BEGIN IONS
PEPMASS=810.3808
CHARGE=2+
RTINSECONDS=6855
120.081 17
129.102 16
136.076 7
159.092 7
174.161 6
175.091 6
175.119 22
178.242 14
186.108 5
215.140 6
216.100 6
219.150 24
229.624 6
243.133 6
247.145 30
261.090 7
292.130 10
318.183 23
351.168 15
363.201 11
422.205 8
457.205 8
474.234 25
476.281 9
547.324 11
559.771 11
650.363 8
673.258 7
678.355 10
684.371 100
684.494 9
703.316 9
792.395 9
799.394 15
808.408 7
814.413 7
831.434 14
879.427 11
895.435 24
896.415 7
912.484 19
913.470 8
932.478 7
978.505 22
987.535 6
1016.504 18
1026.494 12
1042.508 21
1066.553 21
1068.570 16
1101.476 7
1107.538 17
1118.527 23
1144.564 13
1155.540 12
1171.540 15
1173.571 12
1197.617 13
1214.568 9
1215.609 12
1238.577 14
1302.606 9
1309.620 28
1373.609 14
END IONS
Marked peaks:
imm. F 120.081
y1+ 175.119
a2+ 219.150
b2+ 247.145
b3+ 318.183
y3+ 363.201
y4+ 476.281
y5+ 547.324
y6+ 678.355
y7+ 792.395
y8+ 879.427
y9+ 1026.494
y10+ 1155.540
y11-CH4SO+ 1238.577
y11+ 1302.606
y12-CH4SO+ 1309.620
y12+ 1373.609
Top hit: VFAM[+15.9949]EFSNMALTSR [secure]
Modified residues: oxidation on M4
Formula: C70H110N18O22S2
Calculated mass: 1618.7483 Da
Share of listed intensity explained: 29%
Cleavages seen: 11 of 13
Protein: Protein arginine N-methyltransferase 1 (prmt-1, Q9U2X0)
Location: 88-101
Taxon: Caenorhabditis elegans
Neutral mass: 1618.747 Da

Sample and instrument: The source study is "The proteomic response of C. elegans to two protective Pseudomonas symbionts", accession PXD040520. Origin (species): Caenorhabditis elegans. Recorded for this sample: material: whole body; genotype: wild type; treatment: Escherichia coli OP50 (control); time: 12 h post L4 (young adult); medium: peptone-free medium plates. The proteins underwent trypsin digestion. Data were collected with HCD fragmentation on Orbitrap Fusion Lumos.